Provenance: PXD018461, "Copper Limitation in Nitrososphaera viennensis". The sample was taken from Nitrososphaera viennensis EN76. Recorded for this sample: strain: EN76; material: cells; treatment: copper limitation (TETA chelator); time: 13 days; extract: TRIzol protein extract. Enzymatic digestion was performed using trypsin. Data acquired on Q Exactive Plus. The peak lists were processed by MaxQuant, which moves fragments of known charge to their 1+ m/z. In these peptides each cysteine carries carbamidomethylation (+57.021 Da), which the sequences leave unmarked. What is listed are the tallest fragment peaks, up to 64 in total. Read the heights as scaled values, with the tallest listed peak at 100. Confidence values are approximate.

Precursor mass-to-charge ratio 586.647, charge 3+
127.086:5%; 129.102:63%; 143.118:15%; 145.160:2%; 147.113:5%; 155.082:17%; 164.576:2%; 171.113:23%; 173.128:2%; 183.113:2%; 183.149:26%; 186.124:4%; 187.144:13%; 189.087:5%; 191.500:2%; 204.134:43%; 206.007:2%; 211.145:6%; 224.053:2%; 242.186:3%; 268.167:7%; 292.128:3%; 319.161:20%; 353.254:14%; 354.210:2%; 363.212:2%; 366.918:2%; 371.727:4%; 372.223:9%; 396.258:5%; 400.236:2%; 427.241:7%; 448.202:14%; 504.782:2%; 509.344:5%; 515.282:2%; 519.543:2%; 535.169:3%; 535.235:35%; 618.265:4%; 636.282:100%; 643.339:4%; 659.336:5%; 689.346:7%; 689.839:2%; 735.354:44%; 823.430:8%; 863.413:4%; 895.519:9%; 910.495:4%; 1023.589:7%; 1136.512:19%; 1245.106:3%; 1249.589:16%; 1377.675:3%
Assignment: IGPIKLGSEQVTSEDGK
Match probability: 99%
Next best: none in contention
Modified residues: none | Calculated mass: 1756.9207 Da | Source protein: DNA/RNA-binding protein Alba (albA, A0A060HMU9) | Protein positions: 71-87 | Observed mass: 1756.919 Da | Residues the ladder does not order: I1-G2, G7-E9
Ions assigned:
127.086	GP-CO internal
129.102	y1-H2O
143.118	a2
147.113	y1
155.082	GP internal
171.113	b2
183.149	PI-CO internal
186.124	y2-H2O
189.087	TS internal
204.134	y2
211.145	PI internal
242.186	IK internal
268.167	b3
319.161	y3
396.258	GPIK internal
448.202	y4
509.344	b5
535.235	y5
618.265	y6-H2O
636.282	y6
689.346	y13²⁺
735.354	y7
863.413	y8
895.519	b9
1023.589	b10
1136.512	y11
1249.589	y12
1377.675	y13